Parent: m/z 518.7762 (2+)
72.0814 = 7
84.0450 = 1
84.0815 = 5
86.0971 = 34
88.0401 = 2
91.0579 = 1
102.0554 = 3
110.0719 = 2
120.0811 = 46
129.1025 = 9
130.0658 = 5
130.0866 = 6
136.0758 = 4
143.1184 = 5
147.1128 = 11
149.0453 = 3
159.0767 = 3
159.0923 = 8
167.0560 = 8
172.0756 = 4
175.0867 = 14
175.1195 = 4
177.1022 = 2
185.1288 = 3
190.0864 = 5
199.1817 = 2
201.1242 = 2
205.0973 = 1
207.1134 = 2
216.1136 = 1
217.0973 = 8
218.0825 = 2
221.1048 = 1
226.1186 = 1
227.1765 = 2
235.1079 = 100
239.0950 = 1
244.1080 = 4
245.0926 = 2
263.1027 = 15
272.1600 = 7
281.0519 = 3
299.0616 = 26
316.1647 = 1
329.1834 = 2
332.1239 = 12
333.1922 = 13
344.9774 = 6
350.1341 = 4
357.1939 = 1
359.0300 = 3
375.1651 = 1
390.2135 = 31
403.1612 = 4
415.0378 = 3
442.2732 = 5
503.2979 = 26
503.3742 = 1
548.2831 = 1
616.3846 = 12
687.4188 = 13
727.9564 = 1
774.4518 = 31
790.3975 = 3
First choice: DFSAIIGWK
Match probability: 99%
Mods: none; Molecular formula: C50H73N11O13; Calculated monoisotopic mass: 1035.5389 Da; Matched intensity: 74%; Bond coverage: 7 of 8; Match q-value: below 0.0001; Species: Verticillium dahliae; Order not fixed by the main ion series: D1-F2
Fragment assignments:
* 235.1079 = a2
* 120.0811 = imm F
* 86.0971 = imm L/I
* 774.4518 = y7
* 390.2135 = y3
* 503.2979 = y4
* 263.1027 = b2
* 687.4188 = y6
* 333.1922 = y2
* 332.1239 = b3-H2O
* 616.3846 = y5
* 147.1128 = y1
* 129.1025 = y1-H2O
* 159.0923 = imm W
* 272.1600 = internal SAI
* 130.0866 = y1-NH3
* 84.0815 = imm K-NH3
* 403.1612 = b4-H2O
* 244.1080 = internal GW
* 350.1341 = b3
* 185.1288 = internal AI
* 159.0767 = internal SA
* 199.1817 = internal II-CO
* 88.0401 = a1
* 245.0926 = b2-H2O
* 227.1765 = internal II
* 316.1647 = y2-NH3
* 357.1939 = internal IGW
* 216.1136 = internal GW-CO

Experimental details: Material from Verticillium dahliae JR2 was analysed. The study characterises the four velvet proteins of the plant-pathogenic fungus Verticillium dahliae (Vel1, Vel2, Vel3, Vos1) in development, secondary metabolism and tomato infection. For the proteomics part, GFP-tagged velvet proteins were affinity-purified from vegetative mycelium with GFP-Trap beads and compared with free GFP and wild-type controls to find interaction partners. Sample conditions: strain: JR2; material: mycelium; medium: potato dextrose medium; time: 72 h growth; extract: GFP-Trap affinity pull-down. enzyme=trypsin. The mass spectrometer used for acquisition was Q Exactive HF. Charge deconvolution was applied to those fragments whose charge was readable.